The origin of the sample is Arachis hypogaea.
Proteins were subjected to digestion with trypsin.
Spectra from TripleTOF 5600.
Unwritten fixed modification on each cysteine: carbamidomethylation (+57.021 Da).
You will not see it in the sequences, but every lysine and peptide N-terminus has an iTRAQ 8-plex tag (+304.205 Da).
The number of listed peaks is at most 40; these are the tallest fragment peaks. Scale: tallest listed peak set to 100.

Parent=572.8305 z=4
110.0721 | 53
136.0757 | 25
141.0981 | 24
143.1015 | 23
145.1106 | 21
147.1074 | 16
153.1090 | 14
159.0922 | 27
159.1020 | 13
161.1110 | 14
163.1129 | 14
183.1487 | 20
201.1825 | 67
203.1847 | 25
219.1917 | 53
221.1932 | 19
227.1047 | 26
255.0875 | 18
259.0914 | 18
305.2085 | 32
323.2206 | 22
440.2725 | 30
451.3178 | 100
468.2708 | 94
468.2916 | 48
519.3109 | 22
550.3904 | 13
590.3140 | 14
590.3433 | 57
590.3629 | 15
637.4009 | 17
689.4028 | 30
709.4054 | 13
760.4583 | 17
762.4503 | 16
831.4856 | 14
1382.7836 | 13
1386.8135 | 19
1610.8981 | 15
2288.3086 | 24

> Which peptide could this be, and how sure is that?
* YPILDNRPIHQWK 0.98

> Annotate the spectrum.
immonium H (110.0721) | immonium Y (136.0757) | immonium W (159.0922) | a1 (440.2725) | y1 (451.3178) | b1 (468.2708) | y2 (637.4009) | b10^2 (762.4503) | y8 (1382.7836) | b9 (1386.8135) | y10 (1610.8981) | precursor (2288.3086)

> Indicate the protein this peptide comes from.
SAP domain-containing protein (Ahy_A10g050154, A0A445B8P8), residues 6 to 18 (shared; other genes: 1).

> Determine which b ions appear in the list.
b1, b9 and b10.

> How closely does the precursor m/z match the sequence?
The expected m/z is 572.8335, making the error -5.3 ppm.

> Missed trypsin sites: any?
No, none.